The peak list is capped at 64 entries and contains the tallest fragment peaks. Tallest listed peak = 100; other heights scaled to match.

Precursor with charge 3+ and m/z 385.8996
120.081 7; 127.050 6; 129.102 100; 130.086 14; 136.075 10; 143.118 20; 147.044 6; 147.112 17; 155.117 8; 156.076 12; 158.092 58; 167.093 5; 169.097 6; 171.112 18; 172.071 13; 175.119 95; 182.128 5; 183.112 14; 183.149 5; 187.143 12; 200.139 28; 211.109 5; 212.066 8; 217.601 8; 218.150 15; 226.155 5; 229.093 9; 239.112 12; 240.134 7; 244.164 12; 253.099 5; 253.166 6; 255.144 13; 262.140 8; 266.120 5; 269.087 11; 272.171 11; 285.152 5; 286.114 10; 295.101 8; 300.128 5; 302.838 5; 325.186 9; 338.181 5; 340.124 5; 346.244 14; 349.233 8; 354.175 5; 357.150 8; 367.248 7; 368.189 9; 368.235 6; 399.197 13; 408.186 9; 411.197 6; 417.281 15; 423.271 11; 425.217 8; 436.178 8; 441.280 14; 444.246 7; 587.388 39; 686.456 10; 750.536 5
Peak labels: 147.112 y1 +K, 218.150 y2 +A, 346.244 y3 +K, 417.281 y4 +A, 587.388 y6 +GL, 686.456 y7 +V, 171.112 b2 +LG, 285.152 b3 +N, 399.197 b4 +N, 129.102 y1-18, 130.086 y1-17, 200.139 y2-18, 143.118 a2, 286.114 internal GNN, 300.128 internal NNA, 357.150 internal GNNA
Peptide candidates:
1. LGNNAVGLAKAK (confidence 99%)
Mods: none
Error: -0.2 ppm
Intensity explained: 39%
Cleavages seen: 9 of 11
Neutral mass: 1154.677 Da
Termini: one end was not made by the enzyme
Order not fixed by the main ion series: L1-G2, G7-L8

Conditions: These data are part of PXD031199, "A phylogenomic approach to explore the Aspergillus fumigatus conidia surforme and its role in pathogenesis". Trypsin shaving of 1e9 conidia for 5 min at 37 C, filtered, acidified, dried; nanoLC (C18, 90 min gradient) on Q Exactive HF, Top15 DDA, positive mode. Recorded for this sample: material: conidial surface peptides (trypsin shaving); medium: potato dextrose agar. The proteins had been digested by trypsin. The peptides were measured on Q Exactive HF.